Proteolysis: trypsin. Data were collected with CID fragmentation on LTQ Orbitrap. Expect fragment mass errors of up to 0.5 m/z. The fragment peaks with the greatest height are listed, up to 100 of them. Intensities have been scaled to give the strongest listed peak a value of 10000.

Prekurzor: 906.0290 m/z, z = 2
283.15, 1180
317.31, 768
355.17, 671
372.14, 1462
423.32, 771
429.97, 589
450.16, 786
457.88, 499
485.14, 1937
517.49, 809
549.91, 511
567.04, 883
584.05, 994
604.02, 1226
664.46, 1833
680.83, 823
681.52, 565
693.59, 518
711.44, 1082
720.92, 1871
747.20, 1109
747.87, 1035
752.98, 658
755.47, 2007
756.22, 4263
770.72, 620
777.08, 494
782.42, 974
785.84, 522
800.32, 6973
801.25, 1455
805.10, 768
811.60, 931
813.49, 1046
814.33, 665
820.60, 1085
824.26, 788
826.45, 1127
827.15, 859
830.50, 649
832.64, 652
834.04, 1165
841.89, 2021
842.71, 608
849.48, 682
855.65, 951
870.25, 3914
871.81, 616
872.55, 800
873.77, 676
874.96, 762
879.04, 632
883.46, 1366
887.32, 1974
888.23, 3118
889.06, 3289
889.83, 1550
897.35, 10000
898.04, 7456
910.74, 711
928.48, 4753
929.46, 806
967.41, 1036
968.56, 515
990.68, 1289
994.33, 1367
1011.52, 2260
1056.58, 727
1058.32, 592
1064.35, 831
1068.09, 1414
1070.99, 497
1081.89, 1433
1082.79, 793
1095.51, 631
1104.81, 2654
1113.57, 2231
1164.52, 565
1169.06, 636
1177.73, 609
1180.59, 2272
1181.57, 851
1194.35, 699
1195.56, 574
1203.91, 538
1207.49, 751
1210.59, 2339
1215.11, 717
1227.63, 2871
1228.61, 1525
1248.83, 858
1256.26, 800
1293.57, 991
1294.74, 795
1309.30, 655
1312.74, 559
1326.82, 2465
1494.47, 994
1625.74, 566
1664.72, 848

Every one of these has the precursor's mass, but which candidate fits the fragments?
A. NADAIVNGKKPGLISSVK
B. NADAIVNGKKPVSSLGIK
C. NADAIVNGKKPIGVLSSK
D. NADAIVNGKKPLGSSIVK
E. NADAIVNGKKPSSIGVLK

B, which is NADAIVNGKKPVSSLGIK. The b and y ions that match come to 19 for A, 27 for B, 19 for C, 19 for D and 20 for E.

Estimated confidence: 0.99
Assignments: y_8 800.32 | y_9 928.48 | y_10 1056.58 | y_11 1113.57 | y_12 1227.63 | y_13 1326.82 | y_15(2+) 756.22 | y_16 1625.74 | y_16(2+) 813.49 | b_4 372.14 | b_5 485.14 | b_9 883.46 | b_10 1011.52 | b_12 1207.49 | b_17 1664.72 | y_8-18 782.42 | y_11-18 1095.51 | y_12-17 1210.59 | b_3-18 283.15 | b_4-17 355.17 | p-18(2+) 897.35 | y_8 M+1 801.25 | y_9 M+1 929.46 | y_12 M+1 1228.61